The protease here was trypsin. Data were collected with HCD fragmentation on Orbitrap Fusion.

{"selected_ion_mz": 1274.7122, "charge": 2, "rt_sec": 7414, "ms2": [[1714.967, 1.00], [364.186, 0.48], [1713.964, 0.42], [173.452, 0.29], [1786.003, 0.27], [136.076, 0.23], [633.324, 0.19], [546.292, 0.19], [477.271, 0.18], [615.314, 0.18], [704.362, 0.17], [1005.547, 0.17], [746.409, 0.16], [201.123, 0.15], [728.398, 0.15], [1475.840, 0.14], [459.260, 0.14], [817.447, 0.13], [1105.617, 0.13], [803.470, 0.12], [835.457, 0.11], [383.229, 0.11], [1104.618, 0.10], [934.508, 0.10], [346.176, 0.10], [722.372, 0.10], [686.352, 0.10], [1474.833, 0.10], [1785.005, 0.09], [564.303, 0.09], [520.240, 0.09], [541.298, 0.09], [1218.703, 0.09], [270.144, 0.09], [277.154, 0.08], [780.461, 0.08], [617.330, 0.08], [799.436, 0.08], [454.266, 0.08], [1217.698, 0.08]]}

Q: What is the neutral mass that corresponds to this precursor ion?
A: M = (m/z − 1.00728) × 2 = 2547.410 Da.

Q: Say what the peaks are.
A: 136.076 (Imm-Y), 201.123 (b2), 277.154 (int(LY)), 346.176 (b3-H2O), 364.186 (b3), 459.260 (b4-H2O), 477.271 (b4), 546.292 (b5-H2O), 564.303 (b5), 633.324 (b6-H2O), 746.409 (b7-H2O), 803.470 (y7), 817.447 (b8-H2O), 835.457 (b8), 934.508 (y8), 1005.547 (y9), 1104.618 (y10), 1105.617 (y10 iso1), 1217.698 (y11), 1218.703 (y11 iso1), 1474.833 (y14), 1475.840 (y14 iso1), 1713.964 (y17), 1785.005 (y18)

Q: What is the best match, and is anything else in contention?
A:
1. SLYISSLAPAAGSLIVAMGIMELLK, 0.99

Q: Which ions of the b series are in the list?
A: b2, b3, b4, b5 and b8.

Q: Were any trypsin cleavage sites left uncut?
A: It has none.

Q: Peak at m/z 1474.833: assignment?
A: Identity of m/z 1474.833: y14 - the last 14 residues (GSLIVAMGIMELLK), charge 1+.

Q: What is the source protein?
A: Phosphate acetyltransferase (pta, A0AA86DY27, Sulfurospirillum multivorans), residues 5 to 29.